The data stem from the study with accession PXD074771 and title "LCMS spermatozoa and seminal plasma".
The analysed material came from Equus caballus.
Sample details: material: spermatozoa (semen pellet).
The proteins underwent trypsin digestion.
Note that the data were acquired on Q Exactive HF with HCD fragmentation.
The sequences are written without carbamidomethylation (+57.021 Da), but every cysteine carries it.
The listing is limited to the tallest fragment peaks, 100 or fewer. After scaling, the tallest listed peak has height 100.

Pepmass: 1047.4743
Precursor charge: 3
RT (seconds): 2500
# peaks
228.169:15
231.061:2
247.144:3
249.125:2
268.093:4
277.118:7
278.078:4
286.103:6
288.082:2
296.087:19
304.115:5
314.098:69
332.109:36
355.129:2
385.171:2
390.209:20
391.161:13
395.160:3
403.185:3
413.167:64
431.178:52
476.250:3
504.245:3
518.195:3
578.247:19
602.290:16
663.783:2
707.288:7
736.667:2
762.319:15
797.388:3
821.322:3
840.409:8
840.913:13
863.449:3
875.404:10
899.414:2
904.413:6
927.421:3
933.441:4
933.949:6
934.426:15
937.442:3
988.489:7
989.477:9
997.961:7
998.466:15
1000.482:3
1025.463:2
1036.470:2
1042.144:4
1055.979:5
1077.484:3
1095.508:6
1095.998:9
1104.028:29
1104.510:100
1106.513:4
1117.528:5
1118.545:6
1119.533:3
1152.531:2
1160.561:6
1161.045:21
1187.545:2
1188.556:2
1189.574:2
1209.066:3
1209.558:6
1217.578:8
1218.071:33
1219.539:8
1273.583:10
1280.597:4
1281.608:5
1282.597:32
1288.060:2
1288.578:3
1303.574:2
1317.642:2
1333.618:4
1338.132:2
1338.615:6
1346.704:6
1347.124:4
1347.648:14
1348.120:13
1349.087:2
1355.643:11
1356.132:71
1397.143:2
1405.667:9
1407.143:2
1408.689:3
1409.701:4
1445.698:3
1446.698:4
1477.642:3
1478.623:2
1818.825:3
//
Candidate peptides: {"(+27.99)-DSTVFENLPDEADRDKYELLCPDNTR": "high"}
Modifications: formylation on the N-terminus; Elemental formula: C132H202N36O51S; Error: -0.9 ppm; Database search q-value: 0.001; Source protein: Lactotransferrin (LTF, O77811); Precursor neutral mass: 3139.401 Da
Peak annotations:
b3-H2O 314.098
b4-H2O 413.167
b4 431.178
b3 332.109
y3 390.209
b5 578.247
y5 602.290
b8 934.426
y16 2+ isotope 998.466
y6 762.319
FEN internal 391.161
y13 2+ isotope 840.913
y21-NH3 2+ 1273.583
y7 875.404
y13 2+ 840.409
y20 2+ 1217.578
b6 707.288
y8 988.489
y16 2+ 997.961
FE internal 277.118
y20-NH3 2+ isotope 1209.558
y15 2+ isotope 933.949
y19 2+ 1160.561
y9 1117.528
y10 isotope 1281.608
a3 304.115
y22-NH3 2+ 1347.124
y10 1280.597
y11 isotope 1409.701
y15 2+ 933.441
FENL internal 504.245
VF internal 247.144
y11 1408.689
a4 403.185
b7 821.322
y20-NH3 2+ 1209.066
b2 231.061
FE-CO internal 249.125